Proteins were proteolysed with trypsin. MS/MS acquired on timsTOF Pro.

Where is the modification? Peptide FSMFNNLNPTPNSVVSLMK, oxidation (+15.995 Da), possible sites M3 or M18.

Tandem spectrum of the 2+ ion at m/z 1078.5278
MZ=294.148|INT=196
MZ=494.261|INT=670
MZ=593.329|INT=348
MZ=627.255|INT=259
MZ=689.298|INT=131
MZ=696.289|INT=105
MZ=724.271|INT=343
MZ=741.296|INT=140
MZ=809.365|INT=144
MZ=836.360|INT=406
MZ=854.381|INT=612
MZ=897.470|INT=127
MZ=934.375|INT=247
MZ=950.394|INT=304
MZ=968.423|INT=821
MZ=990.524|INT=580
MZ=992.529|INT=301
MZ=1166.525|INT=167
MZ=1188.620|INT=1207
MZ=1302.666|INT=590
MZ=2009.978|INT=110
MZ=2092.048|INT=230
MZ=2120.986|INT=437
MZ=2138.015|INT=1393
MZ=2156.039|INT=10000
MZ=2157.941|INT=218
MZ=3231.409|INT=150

What is seen for y4 at 494.261, b8 at 968.423 and y11 at 1188.620 fits M18 and does not fit M3. The location is M18: FSMFNNLNPTPNSVVSLM[+15.9949]K.

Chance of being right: 99%
Explained peaks: 294.15 [y2], 494.26 [y4], 593.33 [y5], 627.26 [b5], 724.27 [b6-NH3], 741.30 [b6], 854.38 [b7], 968.42 [b8], 990.52 [y9], 1166.53 [b10], 1188.62 [y11], 1302.67 [y12], 2156.04 [p]